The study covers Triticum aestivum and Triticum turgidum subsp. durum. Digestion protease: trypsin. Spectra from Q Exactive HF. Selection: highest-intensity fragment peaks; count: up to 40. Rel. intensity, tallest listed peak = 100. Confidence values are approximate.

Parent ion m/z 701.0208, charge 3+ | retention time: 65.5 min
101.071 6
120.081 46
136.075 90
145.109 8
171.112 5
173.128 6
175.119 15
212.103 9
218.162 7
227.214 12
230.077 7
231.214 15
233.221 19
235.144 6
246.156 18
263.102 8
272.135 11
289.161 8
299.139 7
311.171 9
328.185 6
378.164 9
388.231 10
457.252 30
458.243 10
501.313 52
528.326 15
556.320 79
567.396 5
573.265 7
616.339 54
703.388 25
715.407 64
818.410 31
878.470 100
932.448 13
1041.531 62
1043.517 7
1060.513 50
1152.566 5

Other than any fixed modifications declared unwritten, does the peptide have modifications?
Yes, namely an iTRAQ 4-plex tag on the N-terminus.

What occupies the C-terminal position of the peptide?
R, arginine.

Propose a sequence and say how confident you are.
[iTRAQ4plex]-TPNVFDNQYYVDLVNR - very strong

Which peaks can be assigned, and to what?
878.470 -> y_7+ | 136.075 -> Y immonium | 556.320 -> b_4+ | 715.407 -> y_6+ | 1041.531 -> y_8+ | 616.339 -> y_5+ | 501.313 -> y_4+ | 1060.513 -> b_8+ | 120.081 -> F immonium | 818.410 -> b_6+ | 457.252 -> b_3+ | 703.388 -> b_5+ | 246.156 -> b_1+ | 175.119 -> y_1+ | 528.326 -> a_4+ | 932.448 -> b_7+ | 272.135 -> y_2-NH3+ | 388.231 -> y_3+ | 378.164 -> internal YVD | 212.103 -> internal PN | 311.171 -> internal PNV | 145.109 -> whole tag | 263.102 -> internal FD | 289.161 -> y_2+ | 230.077 -> internal DN | 573.265 -> internal PNVFD | 218.162 -> a_1+ | 101.071 -> Q immonium | 328.185 -> internal VDL | 1152.566 -> y_9-NH3+

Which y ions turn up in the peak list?
y1, y2, y3, y4, y5, y6, y7 and y8.

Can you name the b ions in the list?
b1, b3, b4, b5, b6, b7 and b8.

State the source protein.
Peroxidase (TRITD_4Av1G243510, A0A9R0SNH2, Triticum turgidum), residues 256 to 271 (shared; other genes: 5).

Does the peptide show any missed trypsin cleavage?
Zero missed sites.